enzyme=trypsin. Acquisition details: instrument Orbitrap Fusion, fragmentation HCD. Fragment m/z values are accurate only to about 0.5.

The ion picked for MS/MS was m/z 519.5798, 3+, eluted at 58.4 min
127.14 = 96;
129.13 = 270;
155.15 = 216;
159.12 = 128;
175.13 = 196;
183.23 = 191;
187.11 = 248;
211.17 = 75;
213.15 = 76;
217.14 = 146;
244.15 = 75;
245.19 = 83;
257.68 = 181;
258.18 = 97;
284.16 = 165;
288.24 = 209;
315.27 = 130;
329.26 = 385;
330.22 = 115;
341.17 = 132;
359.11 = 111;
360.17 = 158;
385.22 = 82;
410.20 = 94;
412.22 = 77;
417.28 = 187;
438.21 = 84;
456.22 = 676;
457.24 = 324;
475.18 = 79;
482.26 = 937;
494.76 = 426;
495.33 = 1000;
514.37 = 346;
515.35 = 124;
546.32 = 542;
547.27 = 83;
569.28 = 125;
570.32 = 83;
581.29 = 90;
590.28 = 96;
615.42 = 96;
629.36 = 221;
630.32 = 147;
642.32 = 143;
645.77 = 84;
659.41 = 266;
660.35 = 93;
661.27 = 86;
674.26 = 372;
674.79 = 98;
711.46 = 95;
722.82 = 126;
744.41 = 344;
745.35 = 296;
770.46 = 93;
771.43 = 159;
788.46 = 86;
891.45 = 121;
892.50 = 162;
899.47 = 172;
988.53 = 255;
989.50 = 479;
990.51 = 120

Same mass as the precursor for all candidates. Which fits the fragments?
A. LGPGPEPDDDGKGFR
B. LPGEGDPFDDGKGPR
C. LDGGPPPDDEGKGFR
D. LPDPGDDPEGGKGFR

Choice B (LPGEGDPFDDGKGPR). In terms of matched b and y ions, the counts are 3 for A, 16 for B, 2 for C and 4 for D.

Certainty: high
Fragment assignments: 175.13 [y1], 329.26 [y3], 514.37 [y5], 257.68 [y5^2+], 629.36 [y6], 315.27 [y6^2+], 744.41 [y7], 891.45 [y8], 988.53 [y9], 494.76 [y9^2+], 674.26 [y13^2+], 722.82 [y14^2+], 482.26 [y14^3+], 211.17 [b2], 569.28 [b6], 183.23 [a2], 515.35 [y5 13C]